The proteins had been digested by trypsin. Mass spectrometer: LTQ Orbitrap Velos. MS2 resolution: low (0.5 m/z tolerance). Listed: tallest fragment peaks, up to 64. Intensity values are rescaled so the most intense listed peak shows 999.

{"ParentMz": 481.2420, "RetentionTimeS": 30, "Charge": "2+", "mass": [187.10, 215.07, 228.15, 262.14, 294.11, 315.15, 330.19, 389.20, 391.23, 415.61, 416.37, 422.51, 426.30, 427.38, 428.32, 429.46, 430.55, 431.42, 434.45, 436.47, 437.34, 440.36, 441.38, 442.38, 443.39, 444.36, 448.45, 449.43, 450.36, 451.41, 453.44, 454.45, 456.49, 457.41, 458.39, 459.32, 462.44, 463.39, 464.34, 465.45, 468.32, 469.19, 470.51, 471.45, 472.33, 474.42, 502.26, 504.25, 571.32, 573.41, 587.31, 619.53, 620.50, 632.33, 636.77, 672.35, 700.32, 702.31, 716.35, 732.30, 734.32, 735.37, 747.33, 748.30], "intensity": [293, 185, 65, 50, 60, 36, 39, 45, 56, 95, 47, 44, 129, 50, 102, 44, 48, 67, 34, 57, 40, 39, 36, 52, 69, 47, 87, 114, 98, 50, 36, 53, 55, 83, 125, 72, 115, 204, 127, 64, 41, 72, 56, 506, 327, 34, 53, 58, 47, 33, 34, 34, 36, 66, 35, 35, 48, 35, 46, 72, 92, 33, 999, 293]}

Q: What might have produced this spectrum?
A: TLDQLEDK, 99%

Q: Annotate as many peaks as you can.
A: a2 187.10, b2 215.07, y2 262.14, b3 330.19, y3 391.23, b4 458.39, y4 504.25, b5 571.32, y5 632.33, b6 700.32, y6 747.33, y6 isotope 748.30